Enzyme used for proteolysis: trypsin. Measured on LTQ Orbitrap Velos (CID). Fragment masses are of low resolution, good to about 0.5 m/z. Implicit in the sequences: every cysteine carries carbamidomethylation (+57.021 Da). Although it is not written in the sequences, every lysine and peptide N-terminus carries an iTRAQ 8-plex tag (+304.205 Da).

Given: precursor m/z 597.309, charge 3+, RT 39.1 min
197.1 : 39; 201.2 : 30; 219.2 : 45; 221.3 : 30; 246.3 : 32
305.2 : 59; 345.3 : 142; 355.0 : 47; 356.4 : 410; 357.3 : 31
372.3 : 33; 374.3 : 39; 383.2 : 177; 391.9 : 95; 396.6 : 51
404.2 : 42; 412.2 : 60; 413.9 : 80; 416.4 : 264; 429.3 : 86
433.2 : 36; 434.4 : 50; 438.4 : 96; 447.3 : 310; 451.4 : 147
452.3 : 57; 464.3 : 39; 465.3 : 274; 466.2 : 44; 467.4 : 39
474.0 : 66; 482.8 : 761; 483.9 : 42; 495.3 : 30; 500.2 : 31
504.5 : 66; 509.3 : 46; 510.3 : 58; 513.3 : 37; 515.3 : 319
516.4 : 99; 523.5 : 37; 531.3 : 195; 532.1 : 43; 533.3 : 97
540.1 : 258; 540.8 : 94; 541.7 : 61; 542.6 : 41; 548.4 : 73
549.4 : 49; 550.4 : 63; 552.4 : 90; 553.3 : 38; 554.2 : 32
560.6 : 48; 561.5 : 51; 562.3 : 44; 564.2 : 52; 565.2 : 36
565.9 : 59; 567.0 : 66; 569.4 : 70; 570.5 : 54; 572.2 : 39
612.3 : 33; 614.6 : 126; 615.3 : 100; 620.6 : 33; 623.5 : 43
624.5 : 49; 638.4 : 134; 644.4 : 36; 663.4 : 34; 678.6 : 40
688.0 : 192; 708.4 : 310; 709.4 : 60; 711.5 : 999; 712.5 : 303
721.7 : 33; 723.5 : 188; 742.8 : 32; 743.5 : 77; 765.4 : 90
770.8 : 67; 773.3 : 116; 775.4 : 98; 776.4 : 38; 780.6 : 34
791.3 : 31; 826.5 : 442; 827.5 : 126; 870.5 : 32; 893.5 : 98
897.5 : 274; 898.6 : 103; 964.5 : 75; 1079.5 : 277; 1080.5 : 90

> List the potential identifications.
CDQGQADPVVAVAR
Probability correct: 0.99

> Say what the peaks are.
246.3 y2 | 345.3 y3 | 356.4 y7++ | 383.2 b4++ | 413.9 y8++ | 416.4 y4 | 447.3 b5++ | 465.3 b1 | 466.2 b1 M+1 | 482.8 b6++ | 513.3 y10++ | 515.3 y5 | 516.4 y5 M+1 | 531.3 b7-H2O++ | 540.1 b7++ | 562.3 b2-H2O | 614.6 y6 | 638.4 b9++ | 663.4 y13++ | 688.0 b10++ | 708.4 b3 | 709.4 b3 M+1 | 711.5 y7 | 712.5 y7 M+1 | 723.5 b11++ | 765.4 b4 | 773.3 b12++ | 826.5 y8 | 827.5 y8 M+1 | 893.5 b5 | 897.5 y9 | 898.6 y9 M+1 | 964.5 b6 | 1079.5 b7 | 1080.5 b7 M+1

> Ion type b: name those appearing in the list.
b1, b3, b4, b5, b6, b7, b9, b10, b11 and b12.

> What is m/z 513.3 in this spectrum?
m/z 513.3 = y10++; the last 10 residues (QADPVVAVAR), charge 2+.

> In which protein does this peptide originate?
Huntingtin (Htt, G3V9P7, Rattus norvegicus), residues 923 to 936.

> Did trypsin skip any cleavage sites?
None.